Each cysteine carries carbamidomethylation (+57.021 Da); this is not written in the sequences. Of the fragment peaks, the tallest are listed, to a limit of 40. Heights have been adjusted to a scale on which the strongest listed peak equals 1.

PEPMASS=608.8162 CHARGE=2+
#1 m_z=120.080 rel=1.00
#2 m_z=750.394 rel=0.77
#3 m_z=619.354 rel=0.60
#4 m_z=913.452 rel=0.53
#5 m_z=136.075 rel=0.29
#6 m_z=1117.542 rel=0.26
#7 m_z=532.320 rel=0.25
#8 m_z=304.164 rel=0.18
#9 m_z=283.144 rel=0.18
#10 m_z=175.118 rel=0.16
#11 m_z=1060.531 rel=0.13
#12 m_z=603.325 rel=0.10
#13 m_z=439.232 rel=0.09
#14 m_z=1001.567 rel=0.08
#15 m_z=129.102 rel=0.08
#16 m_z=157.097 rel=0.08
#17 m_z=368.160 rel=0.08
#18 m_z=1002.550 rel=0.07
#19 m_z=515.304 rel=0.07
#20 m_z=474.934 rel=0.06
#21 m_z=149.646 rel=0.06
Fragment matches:
y1 +R 175.118
y4 +PLF 532.320
y5 +S 619.354
y6 +M 750.394
y7 +Y 913.452
y8 +F 1060.531
y9 +G 1117.542
b2 +VG 157.097
b3 +F 304.164
a2 129.102
int(GFY) 368.160
immonium F 120.080
immonium Y 136.075
Top hit: VGFYMSPLFR [very likely, 90%]
Chemical formula: C59H85N13O13S | Calculated monoisotopic mass: 1215.6111 Da | Mass error: +5.6 ppm | Intensity explained: 86% | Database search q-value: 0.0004 | From protein: Transmembrane protein 53 (CELE_T10B11.6, Q9TZH8)

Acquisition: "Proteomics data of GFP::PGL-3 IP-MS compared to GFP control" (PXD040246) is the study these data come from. Sample organism: Caenorhabditis elegans. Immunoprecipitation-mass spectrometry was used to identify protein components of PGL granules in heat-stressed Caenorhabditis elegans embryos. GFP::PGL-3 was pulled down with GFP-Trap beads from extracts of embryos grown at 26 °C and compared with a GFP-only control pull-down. Recorded for this sample: material: embryos; treatment: heat stress (26 °C); extract: GFP-Trap immunoprecipitation. Proteins were cut into peptides with trypsin. The spectra come from Orbitrap Exploris 480, and fragmentation was by HCD.